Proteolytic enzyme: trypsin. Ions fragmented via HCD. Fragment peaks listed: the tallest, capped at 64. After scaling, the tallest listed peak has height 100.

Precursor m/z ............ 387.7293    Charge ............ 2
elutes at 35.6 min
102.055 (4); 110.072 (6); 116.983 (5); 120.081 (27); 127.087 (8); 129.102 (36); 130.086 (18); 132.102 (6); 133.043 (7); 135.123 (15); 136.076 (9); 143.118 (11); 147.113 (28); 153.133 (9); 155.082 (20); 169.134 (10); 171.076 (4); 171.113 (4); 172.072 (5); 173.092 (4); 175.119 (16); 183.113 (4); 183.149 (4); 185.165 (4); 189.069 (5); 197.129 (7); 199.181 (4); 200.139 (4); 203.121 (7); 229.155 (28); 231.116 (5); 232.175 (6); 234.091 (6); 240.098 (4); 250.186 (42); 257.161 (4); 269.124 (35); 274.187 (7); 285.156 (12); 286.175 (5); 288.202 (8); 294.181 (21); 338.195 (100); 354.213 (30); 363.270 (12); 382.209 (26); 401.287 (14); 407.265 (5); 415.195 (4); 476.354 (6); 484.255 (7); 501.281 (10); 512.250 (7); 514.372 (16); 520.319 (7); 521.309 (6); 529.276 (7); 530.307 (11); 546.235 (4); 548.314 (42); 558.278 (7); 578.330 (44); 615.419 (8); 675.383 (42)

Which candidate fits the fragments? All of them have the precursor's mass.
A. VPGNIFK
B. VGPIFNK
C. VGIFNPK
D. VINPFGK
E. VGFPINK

Answer: A
Ion types: b and y; matched: 8 for A, 4 for B, 3 for C, 3 for D and 3 for E.

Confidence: near certain, 99%
Identified fragments: 147.113: y1 +K | 294.181: y2 +F | 407.265: y3 +I | 521.309: y4 +N | 578.330: y5 +G | 675.383: y6 +P | 338.195: y6^2 | 197.129: b2 +VP | 129.102: y1-H2O | 130.086: y1-NH3 | 169.134: a2 | 269.124: int(PGN) | 285.156: int(GNI) | 382.209: int(PGNI) | 529.276: int(PGNIF) | 120.081: imm F